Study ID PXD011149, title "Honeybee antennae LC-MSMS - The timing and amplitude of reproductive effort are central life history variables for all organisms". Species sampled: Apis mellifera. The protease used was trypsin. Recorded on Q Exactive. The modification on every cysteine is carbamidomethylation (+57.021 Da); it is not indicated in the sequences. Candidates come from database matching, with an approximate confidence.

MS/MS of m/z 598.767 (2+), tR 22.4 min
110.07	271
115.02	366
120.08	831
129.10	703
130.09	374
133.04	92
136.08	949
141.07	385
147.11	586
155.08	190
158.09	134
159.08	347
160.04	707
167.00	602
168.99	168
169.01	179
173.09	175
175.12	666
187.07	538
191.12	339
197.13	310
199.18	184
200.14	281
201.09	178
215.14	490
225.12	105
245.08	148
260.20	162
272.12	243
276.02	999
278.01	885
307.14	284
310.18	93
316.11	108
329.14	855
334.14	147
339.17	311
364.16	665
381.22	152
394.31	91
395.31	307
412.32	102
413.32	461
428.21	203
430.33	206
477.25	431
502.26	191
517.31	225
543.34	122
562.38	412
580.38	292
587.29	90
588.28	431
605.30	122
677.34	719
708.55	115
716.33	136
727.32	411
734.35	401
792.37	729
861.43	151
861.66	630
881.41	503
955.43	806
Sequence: ADEFEQIGCK
How sure: 0.99
Lower-ranked matches: none found
Calculated monoisotopic mass: 1195.5179 Da
Matched intensity: 29%
Bonds covered: 8 of 9
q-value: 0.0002
Precursor neutral mass: 1195.519 Da
Residues the ladder does not order: A1-D2
Explained peaks: 120.08 is imm(F), 129.10 is y1-H2O, 130.09 is y1-NH3, 133.04 is imm(C(cam)), 147.11 is y1, 159.08 is a2, 187.07 is b2, 307.14 is y2, 316.11 is b3, 364.16 is y3, 428.21 is EQIG internal, 477.25 is y4, 588.28 is y5-NH3, 605.30 is y5, 716.33 is y6-H2O, 734.35 is y6, 881.41 is y7
Further peaks fit a co-eluting peptide: ELYDCTQIR (2+, m/z 599.28): 175.12 is y1, 517.31 is y4, 677.34 is y5, 792.37 is y6, 955.43 is y7